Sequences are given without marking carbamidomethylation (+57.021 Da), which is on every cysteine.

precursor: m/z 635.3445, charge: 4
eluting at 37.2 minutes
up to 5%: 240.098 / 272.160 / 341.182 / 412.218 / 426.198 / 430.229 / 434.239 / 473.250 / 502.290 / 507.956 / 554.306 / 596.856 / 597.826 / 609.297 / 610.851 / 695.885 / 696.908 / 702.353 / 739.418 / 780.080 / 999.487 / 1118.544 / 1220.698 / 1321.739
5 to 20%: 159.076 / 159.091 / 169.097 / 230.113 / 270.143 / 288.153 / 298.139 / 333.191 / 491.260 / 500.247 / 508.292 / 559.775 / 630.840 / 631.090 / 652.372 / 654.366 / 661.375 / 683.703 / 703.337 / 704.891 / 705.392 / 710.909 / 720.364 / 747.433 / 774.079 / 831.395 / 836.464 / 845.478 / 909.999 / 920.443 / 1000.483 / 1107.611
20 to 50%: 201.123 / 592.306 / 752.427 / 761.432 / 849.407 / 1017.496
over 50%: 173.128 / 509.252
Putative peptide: SISAALEHKVSALLTPAEQTGTWK [98%]
Chemical formula: C113H184N30O36
Calculated mass: 2537.3490 Da
Explained intensity: 86%
Bond coverage: 14 of 23
Residues whose order the peaks leave open: S1-I2, L6-A12, W23-K24
Explained peaks: 173.128: a2; 509.252: y9++; 1017.496: y9; 761.432: b15++; 201.123: b2; 849.407: y7; 592.306: y5; 752.427: b15-H2O++; 720.364: y6; 920.443: y8; 710.909: b14++; 631.090: prec-NH3++++; 491.260: y4; 159.091: W immonium; 500.247: y9-H2O++; 333.191: y2; 630.840: prec-H2O++++; 845.478: b17++; 169.097: internal-PA; 298.139: internal-PAE; 159.076: internal-SA; 654.366: b13++; 559.775: y10++; 270.143: b3-H2O; 230.113: internal-QT; 703.337: y6-NH3; 508.292: b15+++ isotope; 836.464: b17-H2O++; 831.395: y7-H2O; 909.999: b18++; 288.153: b3; 1000.483: y9-H2O isotope; 341.182: b4-H2O; 999.487: y9-H2O; 507.956: b15+++; 434.239: y3; 272.160: internal-ISA; 412.218: b5-H2O; 1118.544: y10; 780.080: y22+++; 473.250: y4-H2O; 426.198: internal-PAEQ; 430.229: b5; 597.826: b12++; 702.353: y6-H2O

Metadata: Conditions of this sample: material: plasma. Digestion protease: trypsin. Ion dissociation was performed by HCD.